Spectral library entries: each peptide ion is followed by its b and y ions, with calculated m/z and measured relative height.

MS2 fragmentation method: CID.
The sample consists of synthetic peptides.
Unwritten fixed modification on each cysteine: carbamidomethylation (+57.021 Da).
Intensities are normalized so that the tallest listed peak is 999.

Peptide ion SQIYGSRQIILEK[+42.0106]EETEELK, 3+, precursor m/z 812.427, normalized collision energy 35
259.645[10] [y4^2],260.197[60] [y2],310.169[30] [y5^2],329.182[70] [b3],389.239[110] [y3],439.211[30] [y7^2],
460.733[40] [b8^2],492.245[50] [b4],517.275[50] [b9^2],518.282[170] [y4],524.264[80] [y8^2],549.267[30] [b5],
573.817[230] [b10^2],588.785[70] [y9^2],619.330[310] [y5],630.359[180] [b11^2],636.299[50] [b6],645.327[120] [y10^2],
694.880[170] [b12^2],701.869[160] [y11^2],748.372[509] [y6],758.411[90] [y12^2],779.933[519] [b13^2],792.400[110] [b7],
822.441[30] [y13^2],844.454[190] [b14^2],877.415[390] [y7],900.491[80] [y14^2],908.976[160] [b15^2],920.458[60] [b8],
944.007[80] [y15^2],959.499[220] [b16^2],972.518[120] [y16^2],1024.021[230] [b17^2],1033.542[120] [b9],1047.521[470] [y8],
1054.050[430] [y17^2],1088.542[290] [b18^2],1110.592[340] [y18^2],1145.084[999] [b19^2],1146.627[220] [b10],1176.563[300] [y9],
1259.711[100] [b11],1289.647[290] [y10],1388.753[40] [b12],1402.731[40] [y11]

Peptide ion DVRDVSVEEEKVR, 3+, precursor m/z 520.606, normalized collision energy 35
175.119[187] [y1],266.166[62] [y4^2],274.187[312] [y2],330.687[125] [y5^2],371.204[62] [b3],386.203[624] [b7^2],
395.209[187] [y6^2],402.282[500] [y3],444.743[125] [y7^2],486.231[250] [b4],488.259[187] [y8^2],531.325[500] [y4],
537.793[250] [y9^2],585.299[250] [b5],595.307[125] [y10^2],643.815[125] [b11^2],660.367[999] [y5],672.331[812] [b6],
673.357[375] [y11^2],693.349[250] [b12^2],771.400[874] [b7],789.410[749] [y6],888.479[62] [y7],900.442[312] [b8],
1029.485[125] [b9],1158.527[62] [b10]

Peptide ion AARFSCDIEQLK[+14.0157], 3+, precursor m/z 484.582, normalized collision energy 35
161.128[40] [y1],266.160[40] [y4^2],267.145[30] [b5^2],274.213[60] [y2],299.183[30] [b3],322.703[140] [y5^2],
347.160[160] [b6^2],380.216[70] [y6^2],402.271[250] [y3],404.674[549] [b7^2],446.251[100] [b4],460.231[140] [y7^2],
461.216[549] [b8^2],503.747[20] [y8^2],525.737[60] [b9^2],531.314[999] [y4],533.283[100] [b5],577.282[60] [y9^2],
589.767[80] [b10^2],644.398[230] [y5],646.309[150] [b11^2],655.332[170] [y10^2],690.851[50] [y11^2],693.314[70] [b6],
759.425[200] [y6],808.341[290] [b7],919.455[20] [y7],921.425[30] [b8]

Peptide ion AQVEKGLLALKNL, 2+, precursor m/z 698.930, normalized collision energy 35
200.103[20] [b2],246.145[60] [y2],299.171[40] [b3],336.226[10] [y6^2],363.711[80] [b7^2],374.240[160] [y3],
392.768[20] [y7^2],421.279[10] [y8^2],428.214[70] [b4],455.771[60] [b9^2],485.326[80] [y9^2],487.324[120] [y4],
512.313[50] [b10^2],549.848[100] [y10^2],556.309[40] [b5],558.361[220] [y5],576.361[260] [b11^2],599.382[250] [y11^2],
613.330[130] [b6],633.382[999] [b12^2],663.411[170] [y12^2],671.445[390] [y6],726.414[130] [b7],784.529[40] [y7],
839.499[290] [b8],841.551[200] [y8],910.536[330] [b9],969.646[140] [y9],1023.620[659] [b10],1098.688[100] [y10],
1151.715[180] [b11],1197.757[110] [y11]

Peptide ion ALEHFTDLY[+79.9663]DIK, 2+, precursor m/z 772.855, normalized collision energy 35
260.197[360] [y2],314.171[30] [b3],350.177[40] [b6^2],375.224[60] [y3],407.690[70] [b7^2],423.686[60] [y6^2],
451.230[240] [b4],464.232[30] [b8^2],474.210[30] [y7^2],598.298[320] [b5],616.273[729] [y9^2],618.253[240] [y4],
643.260[250] [b10^2],680.795[370] [y10^2],699.346[270] [b6],699.802[250] [b11^2],731.338[649] [y5],737.337[809] [y11^2],
814.373[300] [b7],846.365[400] [y6],927.457[270] [b8],947.412[589] [y7],1094.481[609] [y8],1170.487[130] [b9],
1231.539[150] [y9],1285.514[999] [b10],1360.582[40] [y10],1398.598[280] [b11]

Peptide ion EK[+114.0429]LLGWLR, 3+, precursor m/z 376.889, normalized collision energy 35
175.119[50] [y1],186.598[10] [b2^2],237.645[190] [y3^2],243.140[10] [b3^2],266.156[480] [y4^2],288.203[370] [y2],
299.682[90] [b4^2],322.698[230] [y5^2],328.192[30] [b5^2],421.232[70] [b6^2],474.282[270] [y3],477.774[10] [b7^2],
485.272[40] [b3],531.304[999] [y4],598.356[40] [b4],644.388[30] [y5],655.377[20] [b5]

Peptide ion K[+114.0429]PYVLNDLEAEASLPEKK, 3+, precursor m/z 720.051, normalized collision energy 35
275.208[310] [y2],307.697[10] [y5^2],340.198[190] [b2],358.211[30] [b5^2],386.732[90] [y7^2],404.250[30] [y3],
415.232[30] [b6^2],451.253[60] [y8^2],472.745[110] [b7^2],486.772[210] [y9^2],501.303[909] [y4],503.261[190] [b3],
529.287[70] [b8^2],551.293[80] [y10^2],593.809[140] [b9^2],602.330[250] [b4],607.835[230] [y11^2],614.387[270] [y5],
629.327[220] [b10^2],665.348[80] [y12^2],693.849[130] [b11^2],701.419[999] [y6],722.370[10] [y13^2],729.367[80] [b12^2],
772.456[869] [y7],778.912[170] [y14^2],828.446[200] [y15^2],829.457[310] [b6],877.952[30] [b15^2],901.499[549] [y8],
909.978[340] [y16^2],942.473[190] [b16^2],944.484[400] [b7],972.536[559] [y9],1006.520[50] [b17^2],1057.568[170] [b8],
1101.579[250] [y10],1186.610[180] [b9],1214.663[30] [y11],1257.647[50] [b10],1329.690[20] [y12],1386.690[30] [b11],
1443.733[10] [y13],1457.727[10] [b12],1544.759[10] [b13],1657.843[40] [b14]